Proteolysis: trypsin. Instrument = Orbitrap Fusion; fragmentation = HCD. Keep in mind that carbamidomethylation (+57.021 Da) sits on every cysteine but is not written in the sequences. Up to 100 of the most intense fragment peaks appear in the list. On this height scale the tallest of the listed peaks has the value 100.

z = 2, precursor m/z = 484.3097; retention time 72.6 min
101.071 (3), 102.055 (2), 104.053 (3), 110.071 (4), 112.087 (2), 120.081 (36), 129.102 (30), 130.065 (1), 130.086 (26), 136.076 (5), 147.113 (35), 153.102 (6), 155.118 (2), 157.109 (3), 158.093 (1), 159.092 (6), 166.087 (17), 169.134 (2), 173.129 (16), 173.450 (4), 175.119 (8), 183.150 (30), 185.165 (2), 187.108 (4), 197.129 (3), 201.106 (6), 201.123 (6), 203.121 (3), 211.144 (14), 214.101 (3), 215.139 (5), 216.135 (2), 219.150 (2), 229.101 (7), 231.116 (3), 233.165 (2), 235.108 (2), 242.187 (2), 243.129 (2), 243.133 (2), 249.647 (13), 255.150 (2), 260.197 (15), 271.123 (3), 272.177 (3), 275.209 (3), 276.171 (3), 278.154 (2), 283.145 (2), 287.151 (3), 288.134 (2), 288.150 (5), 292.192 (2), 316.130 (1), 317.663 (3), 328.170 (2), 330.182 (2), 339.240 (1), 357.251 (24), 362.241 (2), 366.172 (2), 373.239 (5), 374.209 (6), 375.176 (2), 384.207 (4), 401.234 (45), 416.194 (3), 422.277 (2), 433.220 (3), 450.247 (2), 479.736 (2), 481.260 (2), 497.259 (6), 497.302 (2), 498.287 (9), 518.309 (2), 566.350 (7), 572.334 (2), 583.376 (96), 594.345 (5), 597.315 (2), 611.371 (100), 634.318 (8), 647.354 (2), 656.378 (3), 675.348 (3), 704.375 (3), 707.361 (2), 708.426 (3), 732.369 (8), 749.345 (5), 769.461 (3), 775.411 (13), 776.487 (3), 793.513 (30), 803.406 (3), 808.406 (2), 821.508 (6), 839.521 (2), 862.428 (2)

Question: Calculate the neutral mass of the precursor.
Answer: The calculation (m/z − 1.00728) × 2 returns 966.605 Da.

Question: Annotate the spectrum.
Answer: 147.113 y(1)+ +K | 260.197 y(2)+ +L | 357.251 y(3)+ +P | 288.150 b(2)+ +RM | 401.234 b(3)+ +L | 498.287 b(4)+ +P | 249.647 b(4)++ | 611.371 b(5)+ +I | 708.426 b(6)+ +P | 821.508 b(7)+ +L | 129.102 y(1)-H2O+ | 130.086 y(1)-NH3+ | 242.187 y(2)-H2O+ | 339.240 y(3)-H2O+ | 271.123 b(2)-NH3+ | 384.207 b(3)-NH3+ | 481.260 b(4)-NH3+ | 594.345 b(5)-NH3+ | 373.239 a(3)+ | 583.376 a(5)+ | 793.513 a(7)+ | 104.053 imm. M | 112.087 imm. R-NH3

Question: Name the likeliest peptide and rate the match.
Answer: RMLPIPLK
Confidence in the match: 0.99
Other possibilities: n/a

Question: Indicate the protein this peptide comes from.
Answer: Cell division protein FtsA (ftsA, D5RBA7), residues 344 to 351.

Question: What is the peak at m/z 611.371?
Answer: The ion at m/z 611.371 is b(5)+, corresponding to the first 5 residues (RMLPI), charge 1+.

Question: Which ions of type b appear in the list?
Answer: b2, b3, b4, b5, b6 and b7.

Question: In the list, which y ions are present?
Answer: y1, y2 and y3.